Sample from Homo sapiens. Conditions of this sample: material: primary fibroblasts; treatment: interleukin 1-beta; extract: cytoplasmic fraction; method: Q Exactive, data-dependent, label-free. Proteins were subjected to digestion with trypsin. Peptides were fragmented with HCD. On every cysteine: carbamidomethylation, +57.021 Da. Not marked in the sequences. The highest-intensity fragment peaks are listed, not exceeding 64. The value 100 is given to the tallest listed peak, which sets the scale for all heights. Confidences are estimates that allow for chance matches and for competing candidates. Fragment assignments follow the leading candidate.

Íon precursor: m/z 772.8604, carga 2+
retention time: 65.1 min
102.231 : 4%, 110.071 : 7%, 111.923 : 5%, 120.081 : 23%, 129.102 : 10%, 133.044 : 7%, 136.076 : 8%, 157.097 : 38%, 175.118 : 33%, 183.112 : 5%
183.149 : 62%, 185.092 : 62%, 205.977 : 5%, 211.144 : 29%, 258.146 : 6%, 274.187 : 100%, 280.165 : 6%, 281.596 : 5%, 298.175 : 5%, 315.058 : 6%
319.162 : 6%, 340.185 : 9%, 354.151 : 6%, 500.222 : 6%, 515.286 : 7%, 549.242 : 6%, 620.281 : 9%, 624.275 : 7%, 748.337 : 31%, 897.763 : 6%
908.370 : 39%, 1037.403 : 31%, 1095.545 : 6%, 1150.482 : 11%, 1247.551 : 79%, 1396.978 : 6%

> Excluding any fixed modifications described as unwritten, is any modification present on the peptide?
No, there is none to report.

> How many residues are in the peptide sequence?
Peptide length = 14 residues.

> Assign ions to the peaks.
175.118 -> y1, 274.187 -> y2, 549.242 -> y4, 620.281 -> y5, 748.337 -> y7, 908.370 -> y8, 1037.403 -> y9, 1247.551 -> y11, 624.275 -> y11²⁺, 185.092 -> b2, 298.175 -> b3, 280.165 -> b3-H2O, 157.097 -> a2, 183.149 -> internal-PI-CO, 211.144 -> internal-PI, 340.185 -> internal-PLE, 133.044 -> imm C(cam)

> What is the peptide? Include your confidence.
1. SPIPLECGAACDVR, 99%

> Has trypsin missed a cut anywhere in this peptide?
Zero missed sites.

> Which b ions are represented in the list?
b2 and b3.

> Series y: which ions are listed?
y1, y2, y4, y5, y7, y8, y9 and y11.

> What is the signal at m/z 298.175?
The signal at m/z 298.175 is annotated b3: the first 3 residues (SPI), charge 1+.